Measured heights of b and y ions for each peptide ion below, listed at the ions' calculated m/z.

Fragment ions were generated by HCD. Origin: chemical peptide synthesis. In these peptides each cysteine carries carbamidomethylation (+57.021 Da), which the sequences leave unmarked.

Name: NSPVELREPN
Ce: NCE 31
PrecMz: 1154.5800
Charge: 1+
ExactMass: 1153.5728
data:
  230.1135: 19.0  # y2
  398.2034: 8.0  # b4
  515.2573: 9.0  # y4
  527.2460: 19.0  # b5
  628.3413: 100.0  # y5
  640.3301: 12.0  # b6
  796.4312: 52.0  # b7
  925.4738: 63.0  # b8
  953.5051: 18.0  # y8
  1022.5266: 15.0  # b9
  1040.5371: 60.0  # y9

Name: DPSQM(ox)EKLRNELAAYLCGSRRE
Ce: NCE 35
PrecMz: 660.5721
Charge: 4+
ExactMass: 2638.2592
data:
  148.0604: 65.5  # y1
  213.0870: 48.3  # b2
  300.1190: 27.6  # b3
  302.6617: 6.9  # y5++
  304.1616: 3.4  # y2
  428.1776: 10.3  # b4
  520.7507: 3.4  # y8++
  551.2715: 6.9  # b9++
  556.2693: 24.1  # y9++
  565.6179: 31.0  # y14+++
  591.7878: 75.9  # y10++
  603.3126: 62.1  # y15+++
  604.3162: 13.8  # y5
  608.2930: 20.7  # b10++
  646.0109: 62.1  # y16+++
  648.3299: 41.4  # y11++
  689.0251: 55.2  # y17+++
  712.8512: 13.8  # y12++
  738.0369: 55.2  # y18+++
  769.8726: 17.2  # y13++
  780.7231: 48.3  # y19+++
  800.3934: 10.3  # b14++
  809.7338: 100.0  # y20+++
  831.4093: 3.4  # b21+++

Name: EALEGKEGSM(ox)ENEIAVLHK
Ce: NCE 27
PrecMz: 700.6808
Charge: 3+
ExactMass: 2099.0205
data:
  147.1128: 9.0  # y1
  201.0870: 53.0  # b2
  284.1717: 24.0  # y2
  314.1711: 16.0  # b3
  340.7263: 3.0  # y6++
  397.2558: 22.0  # y3
  405.2476: 2.0  # y7++
  443.2137: 8.0  # b4
  462.2691: 8.0  # y8++
  496.3242: 17.0  # y4
  526.7904: 6.0  # y9++
  567.3613: 62.0  # y5
  589.2557: 2.0  # b11++
  600.3081: 6.0  # y10++
  643.8241: 2.0  # y11++
  646.2772: 7.0  # b12++
  672.3348: 7.0  # y12++
  680.4454: 49.0  # y6
  710.7985: 18.0  # b13++
  736.8561: 13.0  # y13++
  757.3727: 3.0  # b7
  800.9036: 10.0  # y14++
  802.8591: 3.0  # b15++
  809.4880: 25.0  # y7
  829.4143: 100.0  # y15++
  893.9356: 93.0  # y16++
  923.5309: 18.0  # y8
  950.4777: 76.0  # y17++
  977.4648: 3.0  # b18++
  985.9962: 11.0  # y18++
  1052.5735: 12.0  # y9
  1177.5042: 2.0  # b11
  1343.6624: 3.0  # y12

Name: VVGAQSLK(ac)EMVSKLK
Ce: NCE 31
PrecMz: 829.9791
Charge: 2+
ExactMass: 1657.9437
data:
  147.1128: 22.0  # y1
  199.1441: 34.0  # b2
  256.1656: 49.0  # b3
  260.1969: 28.0  # y2
  327.2027: 23.0  # b4
  388.2918: 8.0  # y3
  455.2613: 7.0  # b5
  475.3239: 49.0  # y4
  559.3361: 6.0  # y9++
  574.3923: 18.0  # y5
  602.8521: 6.0  # y10++
  666.8814: 17.0  # y11++
  702.4000: 31.0  # y12++
  705.4327: 32.0  # y6
  730.9107: 93.0  # y13++
  780.4449: 44.0  # y14++
  834.4753: 47.0  # y7
  1004.5809: 79.0  # y8
  1085.5659: 6.0  # b10
  1117.6649: 43.0  # y9
  1204.6970: 100.0  # y10
  1332.7555: 38.0  # y11
  1460.8141: 48.0  # y13

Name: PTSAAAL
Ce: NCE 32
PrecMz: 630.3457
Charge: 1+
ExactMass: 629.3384
data:
  132.1019: 8.0  # y1
  199.1077: 53.0  # b2
  203.1390: 17.0  # y2
  274.1761: 6.0  # y3
  286.1397: 57.0  # b3
  357.1768: 100.0  # b4
  428.2140: 87.0  # b5
  432.2453: 4.0  # y5
  499.2511: 51.0  # b6
  533.2930: 3.0  # y6

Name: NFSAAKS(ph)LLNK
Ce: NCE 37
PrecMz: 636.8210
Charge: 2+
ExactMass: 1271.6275
data:
  147.1128: 45.0  # y1
  261.1557: 100.0  # y2
  262.1186: 71.0  # b2
  349.1506: 18.0  # b3
  374.2398: 17.0  # y3
  420.1878: 7.0  # b4
  427.2308: 15.0  # y7++
  487.3239: 26.0  # y4
  491.2249: 10.0  # b5
  506.2654: 6.0  # y9++
  654.3222: 7.0  # y5
  924.4914: 9.0  # y8
  1011.5234: 12.0  # y9

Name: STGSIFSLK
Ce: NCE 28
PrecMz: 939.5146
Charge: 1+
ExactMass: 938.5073
data:
  147.1128: 6.0  # y1
  189.0870: 4.0  # b2
  260.1969: 8.0  # y2
  333.1405: 20.0  # b4
  347.2289: 69.0  # y3
  446.2245: 15.0  # b5
  494.2973: 100.0  # y4
  593.2930: 18.0  # b6
  607.3813: 28.0  # y5
  680.3250: 17.0  # b7
  751.4349: 23.0  # y7
  793.4091: 16.0  # b8
  852.4825: 6.0  # y8

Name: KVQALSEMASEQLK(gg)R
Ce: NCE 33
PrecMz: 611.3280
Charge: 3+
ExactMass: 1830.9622
data:
  175.1190: 25.0  # y1
  228.1707: 3.0  # b2
  270.6788: 2.0  # b5++
  329.7034: 2.0  # y4++
  356.2292: 9.0  # b3
  378.7162: 3.0  # b7++
  394.2247: 1.0  # y5++
  417.2568: 39.0  # y2
  427.2664: 10.0  # b4
  437.7407: 8.0  # y6++
  444.2364: 2.0  # b8++
  473.2592: 3.0  # y7++
  479.7549: 3.0  # b9++
  530.3409: 50.0  # y3
  538.7795: 3.0  # y8++
  540.3504: 23.0  # b5
  603.3008: 2.0  # y9++
  627.3824: 11.0  # b6
  658.3995: 70.0  # y4
  756.4250: 96.0  # b7
  787.4421: 48.0  # y5
  874.4741: 100.0  # y6
  887.4655: 43.0  # b8
  945.5112: 48.0  # y7
  958.5026: 18.0  # b9
  1045.5347: 6.0  # b10
  1076.5518: 10.0  # y8
  1174.5773: 3.0  # b11
  1205.5942: 3.0  # y9
  1292.6263: 4.0  # y10
  1302.6359: 2.0  # b12